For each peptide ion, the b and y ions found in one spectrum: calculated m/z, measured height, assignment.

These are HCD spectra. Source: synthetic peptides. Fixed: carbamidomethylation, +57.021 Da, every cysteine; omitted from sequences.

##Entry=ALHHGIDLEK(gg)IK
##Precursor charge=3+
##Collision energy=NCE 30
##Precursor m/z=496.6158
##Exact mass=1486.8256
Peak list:
[147.113, 190] <y1> / [185.128, 130] <b2> / [230.127, 20] <b4(2+)> / [251.671, 10] <y3(2+)> / [258.638, 80] <b5(2+)> / [260.197, 210] <y2> / [315.180, 150] <b6(2+)> / [316.192, 10] <y4(2+)>
[322.187, 180] <b3> / [372.693, 999] <b7(2+)> / [372.734, 70] <y5(2+)> / [429.235, 190] <b8(2+)> / [430.248, 40] <y6(2+)> / [459.246, 120] <b4> / [486.790, 10] <y7(2+)> / [493.756, 80] <b9(2+)>
[502.335, 679] <y3> / [516.268, 350] <b5> / [583.830, 340] <y9(2+)> / [614.825, 90] <b10(2+)> / [629.352, 170] <b6> / [631.377, 829] <y4> / [652.359, 500] <y10(2+)> / [671.367, 20] <b11(2+)>
[708.902, 70] <y11(2+)> / [744.379, 470] <b7> / [857.463, 100] <b8> / [859.488, 470] <y6> / [972.572, 40] <y7> / [986.505, 70] <b9> / [1029.594, 130] <y8> / [1166.653, 20] <y9>

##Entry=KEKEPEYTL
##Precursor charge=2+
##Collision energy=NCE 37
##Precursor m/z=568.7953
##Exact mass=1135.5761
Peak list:
[132.102, 420] <y1> / [233.150, 999] <y2> / [258.145, 190] <b2> / [306.671, 50] <b5(2+)> / [371.193, 70] <b6(2+)> / [386.240, 140] <b3> / [396.213, 50] <y3> / [452.724, 90] <b7(2+)>
[503.248, 30] <b8(2+)> / [515.282, 240] <b4> / [612.335, 70] <b5> / [622.308, 170] <y5> / [741.378, 370] <b6> / [879.446, 40] <y7> / [904.441, 310] <b7> / [1005.489, 70] <b8>
[1008.488, 40] <y8>

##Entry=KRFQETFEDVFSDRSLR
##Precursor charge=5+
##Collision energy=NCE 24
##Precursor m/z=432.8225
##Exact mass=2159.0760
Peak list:
[175.119, 30] <y1> / [266.172, 40] <y4(2+)> / [294.159, 60] <y7(3+)> / [323.685, 20] <y5(2+)> / [327.182, 10] <y8(3+)> / [367.201, 340] <y6(2+)> / [395.714, 50] <b6(2+)> / [440.735, 999] <y7(2+)>
[469.248, 140] <b7(2+)> / [490.270, 140] <y8(2+)> / [533.769, 90] <b8(2+)> / [534.258, 40] <y13(3+)> / [547.783, 140] <y9(2+)> / [591.283, 500] <b9(2+)> / [612.304, 10] <y10(2+)> / [640.817, 40] <b10(2+)>
[689.373, 10] <b5>